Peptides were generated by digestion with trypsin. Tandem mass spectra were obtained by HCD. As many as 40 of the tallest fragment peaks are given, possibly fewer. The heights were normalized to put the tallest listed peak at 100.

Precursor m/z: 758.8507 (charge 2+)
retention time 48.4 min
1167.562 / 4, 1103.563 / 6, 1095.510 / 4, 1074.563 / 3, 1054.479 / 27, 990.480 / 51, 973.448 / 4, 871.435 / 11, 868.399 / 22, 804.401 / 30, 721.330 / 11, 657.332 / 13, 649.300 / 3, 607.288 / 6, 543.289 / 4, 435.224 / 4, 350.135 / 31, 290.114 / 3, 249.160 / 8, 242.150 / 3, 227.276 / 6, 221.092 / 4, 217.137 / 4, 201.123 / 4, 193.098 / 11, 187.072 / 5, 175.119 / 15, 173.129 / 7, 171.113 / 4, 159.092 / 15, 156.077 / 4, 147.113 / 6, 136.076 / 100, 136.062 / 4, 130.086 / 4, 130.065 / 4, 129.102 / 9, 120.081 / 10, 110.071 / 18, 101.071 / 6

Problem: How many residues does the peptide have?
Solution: The peptide is 12 residues long.

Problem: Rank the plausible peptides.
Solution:
* ADYIWFNGEM[Oxidation]VR (confidence 0.99)

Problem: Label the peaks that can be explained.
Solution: 120.081 (immonium F), 136.076 (immonium Y), 159.092 (immonium W), 175.119 (y1), 187.072 (b2), 350.135 (b3), 543.289 (y5-CH4SO), 607.288 (y5), 649.300 (b5), 657.332 (y6-CH4SO), 721.330 (y6), 804.401 (y7-CH4SO), 868.399 (y7), 990.480 (y8-CH4SO), 1054.479 (y8), 1103.563 (y9-CH4SO), 1167.562 (y9)